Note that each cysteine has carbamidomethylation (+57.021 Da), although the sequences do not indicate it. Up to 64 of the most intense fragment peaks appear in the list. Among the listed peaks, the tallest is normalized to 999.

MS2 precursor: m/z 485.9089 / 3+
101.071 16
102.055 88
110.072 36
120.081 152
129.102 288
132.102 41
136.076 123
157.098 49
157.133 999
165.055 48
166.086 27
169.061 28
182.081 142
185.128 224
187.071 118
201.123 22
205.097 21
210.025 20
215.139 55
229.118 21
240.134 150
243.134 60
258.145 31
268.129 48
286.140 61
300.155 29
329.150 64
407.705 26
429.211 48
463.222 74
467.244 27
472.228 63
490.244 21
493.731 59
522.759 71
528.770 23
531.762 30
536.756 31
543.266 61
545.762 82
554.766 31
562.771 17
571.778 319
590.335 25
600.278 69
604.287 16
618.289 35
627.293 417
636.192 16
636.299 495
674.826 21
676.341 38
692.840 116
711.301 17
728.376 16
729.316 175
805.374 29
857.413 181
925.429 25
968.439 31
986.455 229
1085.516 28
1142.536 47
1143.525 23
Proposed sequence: ALEGVEKERDFY [very strong]
Modified residues: none | Theoretical neutral mass: 1454.7042 Da | Mass error: +0.5 ppm | Explained intensity: 83% | Taxon: Homo sapiens | Measured neutral mass: 1454.705 Da
Assigned peaks:
101.071 16 none
102.055 88 imm E
110.072 36 none
120.081 152 imm F
129.102 288 internal GV-CO
132.102 41 none
136.076 123 imm Y
157.098 49 internal GV
157.133 999 a_2
165.055 48 none
166.086 27 none
169.061 28 internal EG-H2O
182.081 142 y_1
185.128 224 b_2
187.071 118 internal EG
201.123 22 internal VE-CO
205.097 21 none
210.025 20 none
215.139 55 internal LE-CO
229.118 21 internal VE
240.134 150 internal EK-H2O
243.134 60 internal LE
258.145 31 internal EK
268.129 48 internal EGV-H2O
286.140 61 internal EGV
300.155 29 internal LEG
329.150 64 y_2
407.705 26 none
429.211 48 y_6 2+
463.222 74 none
467.244 27 none
472.228 63 none
490.244 21 none
493.731 59 y_7 2+
522.759 71 none
528.770 23 none
531.762 30 none
536.756 31 none
543.266 61 y_8 2+
545.762 82 none
554.766 31 none
562.771 17 y_9-H2O 2+
571.778 319 y_9 2+
590.335 25 none
600.278 69 y_4
604.287 16 none
618.289 35 none
627.293 417 y_10-H2O 2+
636.192 16 none
636.299 495 y_10 2+
674.826 21 none
676.341 38 none
692.840 116 y_11 2+
711.301 17 none
728.376 16 none
729.316 175 y_5
805.374 29 none
857.413 181 y_6
925.429 25 none
968.439 31 y_7-H2O
986.455 229 y_7
1085.516 28 y_8
1142.536 47 none
1143.525 23 none

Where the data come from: Species of origin: Homo sapiens. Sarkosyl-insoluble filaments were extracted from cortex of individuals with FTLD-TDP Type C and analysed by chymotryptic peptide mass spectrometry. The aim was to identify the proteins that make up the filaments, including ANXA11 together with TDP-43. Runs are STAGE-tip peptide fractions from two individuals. Recorded for this sample: material: prefrontal cortex, sarkosyl-insoluble filament extract; clinical group: FTLD-TDP type C; extract: sarkosyl-insoluble, chymotrypsin digest; fraction: 1. The proteins underwent chymotrypsin digestion. Which instrument and fragmentation? Q Exactive Plus and HCD.